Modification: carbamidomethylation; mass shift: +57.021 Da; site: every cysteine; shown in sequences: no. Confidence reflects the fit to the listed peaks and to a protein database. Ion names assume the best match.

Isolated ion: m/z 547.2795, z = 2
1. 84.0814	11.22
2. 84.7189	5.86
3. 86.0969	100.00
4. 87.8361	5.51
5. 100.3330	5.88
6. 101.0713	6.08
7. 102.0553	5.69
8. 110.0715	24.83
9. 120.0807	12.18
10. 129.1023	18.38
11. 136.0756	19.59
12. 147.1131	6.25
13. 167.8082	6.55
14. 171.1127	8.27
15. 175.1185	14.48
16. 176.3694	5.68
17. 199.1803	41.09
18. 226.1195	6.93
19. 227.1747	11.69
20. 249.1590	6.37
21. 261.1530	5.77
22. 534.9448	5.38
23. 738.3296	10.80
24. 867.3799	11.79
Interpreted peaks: 147.1131 -> y1, 261.1530 -> y2, 738.3296 -> y6, 867.3799 -> y7, 227.1747 -> b2, 129.1023 -> y1-H2O, 199.1803 -> a2, 84.0814 -> Imm-K-NH3, 86.0969 -> Imm-L/I, 102.0553 -> Imm-E, 120.0807 -> Imm-F
Best candidate: ILESNFENK - 0.95
Molecular formula: C48H76N12O17
Error: -0.6 ppm
Bonds covered: 4 of 8
Residues whose order the peaks leave open: S4-E7

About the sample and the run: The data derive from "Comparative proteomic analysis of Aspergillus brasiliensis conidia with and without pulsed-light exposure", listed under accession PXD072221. The sample is from Aspergillus brasiliensis CBS 101740. The sample: strain: CBS 101740; material: conidia; treatment: untreated control; dose: 0 J/cm2. The protein sample was treated with trypsin for digestion. Tandem mass spectra were obtained on Q Exactive HF.